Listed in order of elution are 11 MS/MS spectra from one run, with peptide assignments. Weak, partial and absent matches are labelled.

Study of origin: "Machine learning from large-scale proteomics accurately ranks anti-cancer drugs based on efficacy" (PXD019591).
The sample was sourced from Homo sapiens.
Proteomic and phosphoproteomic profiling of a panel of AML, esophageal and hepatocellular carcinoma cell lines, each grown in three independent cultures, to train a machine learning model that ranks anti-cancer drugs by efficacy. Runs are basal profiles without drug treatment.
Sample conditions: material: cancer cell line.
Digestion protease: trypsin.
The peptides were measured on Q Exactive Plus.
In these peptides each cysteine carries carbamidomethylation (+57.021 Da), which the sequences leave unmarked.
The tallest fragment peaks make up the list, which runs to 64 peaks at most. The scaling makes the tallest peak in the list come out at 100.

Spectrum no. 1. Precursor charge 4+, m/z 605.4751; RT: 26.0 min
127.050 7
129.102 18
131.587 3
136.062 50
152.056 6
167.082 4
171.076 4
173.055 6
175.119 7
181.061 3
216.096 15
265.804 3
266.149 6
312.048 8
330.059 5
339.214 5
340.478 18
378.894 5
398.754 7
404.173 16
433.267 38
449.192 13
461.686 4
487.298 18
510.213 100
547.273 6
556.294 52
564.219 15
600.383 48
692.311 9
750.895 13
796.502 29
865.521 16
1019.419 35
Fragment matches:
- 175.119: y1
- 449.192: y3
- 564.219: y4
- 692.311: y5
- 404.173: y6^2+
- 461.686: y7^2+
- 1019.419: y8
- 510.213: y8^2+
- 340.478: y8^3+
- 173.055: b2
- 216.096: a3
Likeliest peptide: GDACDHDDDNDGIPDDKDNCR - high, 90%
Formula: C90H135N31O44S2; Theoretical neutral mass: 2417.8721 Da

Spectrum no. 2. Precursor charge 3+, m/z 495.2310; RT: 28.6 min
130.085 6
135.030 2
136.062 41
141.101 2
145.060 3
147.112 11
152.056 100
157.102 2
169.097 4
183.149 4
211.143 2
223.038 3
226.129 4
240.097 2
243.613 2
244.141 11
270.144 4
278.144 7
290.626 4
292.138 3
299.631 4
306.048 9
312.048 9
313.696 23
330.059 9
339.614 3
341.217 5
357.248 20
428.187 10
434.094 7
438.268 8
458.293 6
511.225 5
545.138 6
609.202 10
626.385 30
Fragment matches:
- 147.112: y1
- 357.248: y3
- 458.293: y4
- 626.385: y6
- 313.696: y6^2+
- 244.141: b2
- 130.085: y1-NH3
- 226.129: b2-H2O
- 428.187: b4-H3PO4
- 609.202: b5-H2O
- 270.144: internal PAT
Likeliest peptide: RSS[Phospho]DTSGSPATPLK - low, 45%; else RS[Phospho]SDTSGSPATPLK - very low, 25%; else RSSDTSGS[Phospho]PATPLK - very low, 10%

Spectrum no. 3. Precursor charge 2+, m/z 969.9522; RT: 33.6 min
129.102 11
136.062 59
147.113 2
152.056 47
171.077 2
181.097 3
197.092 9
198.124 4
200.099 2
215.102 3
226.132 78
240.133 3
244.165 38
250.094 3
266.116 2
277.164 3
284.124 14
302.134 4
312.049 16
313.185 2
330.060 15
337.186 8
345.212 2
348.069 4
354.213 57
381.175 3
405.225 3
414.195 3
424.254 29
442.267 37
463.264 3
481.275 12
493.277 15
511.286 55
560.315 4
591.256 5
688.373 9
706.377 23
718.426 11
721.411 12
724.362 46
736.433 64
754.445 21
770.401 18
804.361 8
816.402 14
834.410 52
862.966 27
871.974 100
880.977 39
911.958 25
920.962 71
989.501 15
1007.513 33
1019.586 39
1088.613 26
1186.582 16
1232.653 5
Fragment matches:
- 147.113: y1
- 244.165: y2
- 345.212: y3
- 442.267: y4
- 834.410: y7
- 215.102: b2
- 302.134: b3
- 129.102: y1-H2O
- 424.254: y4-H2O
- 511.286: y5-H3PO4
- 591.256: y5-H2O
- 736.433: y7-H3PO4
- 816.402: y7-H2O
- 1019.586: y10-H3PO4
- 1186.582: y11-H3PO4
- 770.401: y14-H3PO4^2+
- 197.092: b2-H2O
- 284.124: b3-H2O
- 381.175: b4-H2O
- 724.362: b7-H3PO4
- 1007.513: b10-H3PO4
- 1232.653: b12-H3PO4
- 920.962: precursor-H3PO4^2+
- 354.213: internal PQK
- 414.195: internal TSPQ
Likeliest peptide: [Acetyl]-ATSPQKS[Phospho]PSVPKS[Phospho]PTPK - very high, 99%
Formula: C78H133N21O32P2; Theoretical neutral mass: 1937.8901 Da

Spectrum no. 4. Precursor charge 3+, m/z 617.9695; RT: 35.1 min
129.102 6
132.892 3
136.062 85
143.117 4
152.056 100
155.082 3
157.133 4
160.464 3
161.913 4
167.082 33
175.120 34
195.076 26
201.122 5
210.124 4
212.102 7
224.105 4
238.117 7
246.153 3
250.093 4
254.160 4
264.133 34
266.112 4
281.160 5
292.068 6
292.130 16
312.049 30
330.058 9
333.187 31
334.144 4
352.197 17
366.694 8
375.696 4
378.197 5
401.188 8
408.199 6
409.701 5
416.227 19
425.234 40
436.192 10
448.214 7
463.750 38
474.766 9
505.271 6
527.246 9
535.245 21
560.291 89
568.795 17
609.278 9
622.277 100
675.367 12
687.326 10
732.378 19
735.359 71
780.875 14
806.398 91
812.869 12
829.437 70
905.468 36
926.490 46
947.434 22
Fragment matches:
- 175.120: y1
- 246.153: y2
- 333.187: y3
- 448.214: y4
- 535.245: y5
- 622.277: y6
- 735.359: y7
- 806.398: y8
- 905.468: y9
- 201.122: b2
- 947.434: b8
- 401.188: b7-H2O^2+
- 425.234: b8-H3PO4^2+
- 474.766: b9-H3PO4^2+
Likeliest peptide: VTRS[Phospho]PPTQVAISSDSAR - high, 90%; else VTRSPPT[Phospho]QVAISSDSAR - very low, 5%
Formula: C73H127N24O30P; Theoretical neutral mass: 1850.8888 Da

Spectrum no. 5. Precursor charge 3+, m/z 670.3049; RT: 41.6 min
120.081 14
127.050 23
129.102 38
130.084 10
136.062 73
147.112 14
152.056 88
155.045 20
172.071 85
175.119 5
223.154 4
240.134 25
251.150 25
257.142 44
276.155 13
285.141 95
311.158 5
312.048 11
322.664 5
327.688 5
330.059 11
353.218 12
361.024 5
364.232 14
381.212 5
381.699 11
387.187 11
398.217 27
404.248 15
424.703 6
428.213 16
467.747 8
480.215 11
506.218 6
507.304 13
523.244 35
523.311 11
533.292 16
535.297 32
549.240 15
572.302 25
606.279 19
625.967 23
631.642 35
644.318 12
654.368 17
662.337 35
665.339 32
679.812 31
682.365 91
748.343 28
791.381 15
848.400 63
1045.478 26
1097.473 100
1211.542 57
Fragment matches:
- 147.112: y1
- 276.155: y2
- 404.248: y3
- 533.292: y4
- 662.337: y5
- 791.381: y6
- 848.400: y7
- 424.703: y7^2+
- 172.071: b2
- 535.297: b5
- 682.365: b6
- 129.102: y1-H2O
- 130.084: y1-NH3
- 644.318: y5-H2O
- 322.664: y5-H2O^2+
- 387.187: y6-H2O^2+
- 480.215: y8-NH3^2+
- 1045.478: y9-H3PO4
- 523.244: y9-H3PO4^2+
- 155.045: b2-NH3
- 381.212: b4-NH3
- 665.339: b6-NH3
- 381.699: b7-NH3^2+
- 507.304: a5
- 654.368: a6
- 364.232: internal LLH
- 398.217: internal LHF
- 120.081: Imm-F
Likeliest peptide: GNLLHFPSS[Phospho]QGEEEKEK - high, 90%; else GNLLHFPS[Phospho]SQGEEEKEK - very low, 5%
Formula: C83H130N23O33P; Theoretical neutral mass: 2007.8939 Da

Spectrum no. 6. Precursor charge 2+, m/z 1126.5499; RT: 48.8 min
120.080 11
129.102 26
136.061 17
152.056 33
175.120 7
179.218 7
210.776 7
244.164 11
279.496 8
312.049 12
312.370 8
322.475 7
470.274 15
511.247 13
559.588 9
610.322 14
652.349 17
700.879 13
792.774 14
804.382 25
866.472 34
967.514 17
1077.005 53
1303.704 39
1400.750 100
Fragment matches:
- 175.120: y1
- 470.274: y4
- 866.472: y8
- 967.514: y9
- 1303.704: y13
- 652.349: y13^2+
- 1400.750: y14
- 700.879: y14^2+
- 511.247: b6-H3PO4
- 610.322: b7-H3PO4
Likeliest peptide: GS[Phospho]LAEAVGSPPPAATPTPTPPTR - moderate, 65%; else GSLAEAVGS[Phospho]PPPAATPTPTPPTR - very low, 20%

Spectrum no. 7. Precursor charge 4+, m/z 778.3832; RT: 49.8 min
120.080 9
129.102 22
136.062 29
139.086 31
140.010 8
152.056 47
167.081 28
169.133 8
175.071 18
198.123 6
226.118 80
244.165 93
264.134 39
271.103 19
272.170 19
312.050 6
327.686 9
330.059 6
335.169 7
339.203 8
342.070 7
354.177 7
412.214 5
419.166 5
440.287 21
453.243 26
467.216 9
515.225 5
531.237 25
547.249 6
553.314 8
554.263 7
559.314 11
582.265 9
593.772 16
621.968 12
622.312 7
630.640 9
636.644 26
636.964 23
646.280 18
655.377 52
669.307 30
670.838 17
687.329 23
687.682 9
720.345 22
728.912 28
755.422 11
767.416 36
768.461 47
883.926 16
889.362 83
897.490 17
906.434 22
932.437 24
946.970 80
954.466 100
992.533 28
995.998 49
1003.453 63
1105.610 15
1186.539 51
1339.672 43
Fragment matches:
- 272.170: y2
- 327.686: y5^2+
- 755.422: y6
- 636.964: y17^3+
- 1003.453: y18^2+
- 669.307: y18^3+
- 767.416: b7
- 992.533: b9
- 1105.610: b10
- 553.314: b10^2+
- 954.466: y18-H3PO4^2+
- 339.203: internal PQL
- 354.177: internal PQGA
- 453.243: internal PQGAV
Likeliest peptide: KWPQGAVPQLPPS[Phospho]APATSEMTTTPERPR - low, 55%; else KWPQGAVPQLPPSAPATS[Phospho]EMTTTPERPR - very low, 15%; else KWPQGAVPQLPPSAPAT[Phospho]SEMTTTPERPR - very low, 10%; else KWPQGAVPQLPPSAPATSEMTTT[Phospho]PERPR - very low, 5%

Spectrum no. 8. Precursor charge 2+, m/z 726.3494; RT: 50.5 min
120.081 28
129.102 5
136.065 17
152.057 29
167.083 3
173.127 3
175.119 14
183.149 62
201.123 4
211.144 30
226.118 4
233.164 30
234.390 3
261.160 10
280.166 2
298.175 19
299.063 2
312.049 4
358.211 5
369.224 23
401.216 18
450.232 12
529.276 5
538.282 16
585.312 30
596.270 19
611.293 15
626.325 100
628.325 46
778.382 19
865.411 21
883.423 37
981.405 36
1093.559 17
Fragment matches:
- 175.119: y1
- 401.216: y3
- 529.276: y4
- 626.325: y5
- 981.405: y8
- 596.270: y10^2+
- 261.160: b2
- 358.211: b3
- 883.423: y8-H3PO4
- 1093.559: y10-H3PO4
- 233.164: a2
- 173.127: internal IS-CO
- 183.149: internal LP-CO
- 201.123: internal IS
- 211.144: internal LP
- 226.118: internal PQ
- 280.166: internal PIS-H2O
- 298.175: internal PIS
- 120.081: Imm-F
Likeliest peptide: FLPISST[Phospho]PQPER - moderate, 65%; else FLPISS[Phospho]TPQPER - very low, 30%; else FLPIS[Phospho]STPQPER - very low, 5%

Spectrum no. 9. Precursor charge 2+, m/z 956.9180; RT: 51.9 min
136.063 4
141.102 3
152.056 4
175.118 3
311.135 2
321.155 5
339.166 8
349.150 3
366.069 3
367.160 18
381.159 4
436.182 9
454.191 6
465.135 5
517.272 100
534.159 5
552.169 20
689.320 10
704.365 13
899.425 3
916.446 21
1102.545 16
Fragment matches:
- 175.118: y1
- 517.272: y5
- 689.320: y7
- 916.446: y9
- 1102.545: y11
- 366.069: b3
- 465.135: b4
- 552.169: b5
- 367.160: b4-H3PO4
- 454.191: b5-H3PO4
- 534.159: b5-H2O
Likeliest peptide: [Gln->pyro-Glu]-QS[Phospho]SVSSTASVNLGDPGSTR - low, 55%; else [Gln->pyro-Glu]-QSS[Phospho]VSSTASVNLGDPGSTR - very low, 35%

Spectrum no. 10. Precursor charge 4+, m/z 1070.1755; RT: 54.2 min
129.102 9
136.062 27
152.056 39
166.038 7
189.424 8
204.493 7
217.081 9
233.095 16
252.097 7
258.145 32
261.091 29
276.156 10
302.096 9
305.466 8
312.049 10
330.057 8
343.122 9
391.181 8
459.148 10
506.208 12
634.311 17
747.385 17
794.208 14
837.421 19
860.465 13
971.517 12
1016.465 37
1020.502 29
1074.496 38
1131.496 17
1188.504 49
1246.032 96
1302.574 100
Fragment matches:
- 276.156: y2
- 391.181: y3
- 506.208: y4
- 634.311: y5
- 747.385: y6
- 860.465: y7
- 837.421: y14^2+
- 1016.465: y17^2+
- 1131.496: y19^2+
- 261.091: b2
- 129.102: y1-H2O
- 258.145: y2-H2O
- 971.517: y8-H2O
- 459.148: b4-H2O
- 233.095: a2
- 302.096: internal ADD
Likeliest peptide: MESEGGADDS[Phospho]AEEGDLLDDDDNEDRGDDQLELIKDDEK - low, 50%; else MES[Phospho]EGGADDSAEEGDLLDDDDNEDRGDDQLELIKDDEK - very low, 35%

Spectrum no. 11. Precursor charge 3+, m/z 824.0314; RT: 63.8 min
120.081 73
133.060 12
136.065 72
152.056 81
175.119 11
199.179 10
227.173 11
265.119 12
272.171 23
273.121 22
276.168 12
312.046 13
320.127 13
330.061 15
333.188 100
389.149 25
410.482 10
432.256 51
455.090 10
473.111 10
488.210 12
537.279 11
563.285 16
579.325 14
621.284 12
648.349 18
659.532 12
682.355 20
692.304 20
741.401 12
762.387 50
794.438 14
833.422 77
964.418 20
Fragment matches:
- 175.119: y1
- 276.168: y2
- 333.188: y3
- 432.256: y4
- 579.325: y5
- 389.149: b3
- 692.304: b6
- 964.418: b9
- 648.349: y6-H3PO4
- 762.387: y7-H3PO4
- 833.422: y8-H3PO4
- 199.179: internal LI-CO
- 227.173: internal LI
- 273.121: internal SGQ
- 120.081: Imm-F
Likeliest peptide: LCDFGVSGQLIDSM[Oxidation]ANS[Phospho]FVGTR - very high, 99%
Formula: C101H161N28O38PS2; Theoretical neutral mass: 2469.0706 Da